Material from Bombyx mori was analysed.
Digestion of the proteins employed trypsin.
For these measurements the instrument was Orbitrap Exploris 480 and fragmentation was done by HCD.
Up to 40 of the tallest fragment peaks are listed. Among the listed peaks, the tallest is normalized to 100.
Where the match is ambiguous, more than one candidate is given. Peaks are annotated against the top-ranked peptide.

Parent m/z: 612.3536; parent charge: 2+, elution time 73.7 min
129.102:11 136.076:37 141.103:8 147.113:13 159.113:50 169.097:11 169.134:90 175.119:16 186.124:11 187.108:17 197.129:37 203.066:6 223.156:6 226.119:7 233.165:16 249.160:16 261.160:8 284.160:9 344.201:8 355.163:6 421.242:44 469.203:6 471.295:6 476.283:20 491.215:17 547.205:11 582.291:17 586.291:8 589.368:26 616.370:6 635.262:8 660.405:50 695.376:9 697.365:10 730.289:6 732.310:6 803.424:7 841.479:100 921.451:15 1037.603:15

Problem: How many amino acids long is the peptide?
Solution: A total of 11 residues.

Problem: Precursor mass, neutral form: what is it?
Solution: It comes to 1222.693 Da, via (m/z − 1.00728) × 2.

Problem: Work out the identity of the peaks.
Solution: 147.113 y1; 616.370 y5; 841.479 y7; 421.242 y7^2; 1037.603 y9; 187.108 b2; 284.160 b3; 129.102 y1-H2O; 169.097 b2-H2O; 159.113 a2; 355.163 internal PQE; 469.203 internal PQEN; 582.291 internal PQENL; 695.376 internal PQENLI

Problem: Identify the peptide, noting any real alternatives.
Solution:
  SVPVPQENLIK [near certain]

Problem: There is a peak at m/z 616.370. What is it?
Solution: The ion at m/z 616.370 is y5, corresponding to the last 5 residues (ENLIK), charge 1+.